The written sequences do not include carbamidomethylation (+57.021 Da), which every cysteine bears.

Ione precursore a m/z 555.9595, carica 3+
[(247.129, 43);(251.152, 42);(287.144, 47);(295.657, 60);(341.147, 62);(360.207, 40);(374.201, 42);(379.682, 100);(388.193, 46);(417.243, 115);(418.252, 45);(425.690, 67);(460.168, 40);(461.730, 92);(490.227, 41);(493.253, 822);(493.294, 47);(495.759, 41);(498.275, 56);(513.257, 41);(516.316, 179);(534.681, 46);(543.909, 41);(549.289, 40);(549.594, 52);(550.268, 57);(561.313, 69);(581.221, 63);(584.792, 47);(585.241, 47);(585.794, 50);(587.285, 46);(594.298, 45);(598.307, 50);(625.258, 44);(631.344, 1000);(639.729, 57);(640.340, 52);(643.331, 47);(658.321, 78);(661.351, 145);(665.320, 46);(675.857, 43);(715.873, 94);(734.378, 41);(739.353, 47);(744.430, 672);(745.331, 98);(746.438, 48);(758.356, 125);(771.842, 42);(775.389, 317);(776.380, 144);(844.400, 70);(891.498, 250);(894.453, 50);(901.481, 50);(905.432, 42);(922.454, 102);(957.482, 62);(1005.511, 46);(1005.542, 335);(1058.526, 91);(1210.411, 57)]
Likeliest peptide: LHGGQPANFLDVGGGVK, 99%
Chemical formula: C74H116N22O22
Theoretical neutral mass: 1664.8635 Da
Precursor error: -4.1 ppm
Bonds covered: 9 of 16
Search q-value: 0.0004
Fragment annotation: 247.13 -> b5 2+; 251.15 -> b2; 287.14 -> b6-NH3 2+; 295.66 -> b6 2+; 379.68 -> b8-NH3 2+; 388.19 -> b8 2+; 417.24 -> y5; 461.73 -> b9 2+; 493.25 -> b5; 516.32 -> y6; 631.34 -> y7; 643.33 -> b7-H2O; 658.32 -> internal-PANFLD; 661.35 -> b7; 744.43 -> y8; 758.36 -> b8-NH3; 775.39 -> b8; 891.50 -> y9; 905.43 -> b9-NH3; 922.45 -> b9; 1005.54 -> y10

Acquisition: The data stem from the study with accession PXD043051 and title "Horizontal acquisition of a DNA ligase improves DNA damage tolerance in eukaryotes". The material is from Adineta vaga. Conditions of this sample: material: whole animal soluble protein extract. Protein digestion was performed with trypsin. Note that the instrument was timsTOF Pro.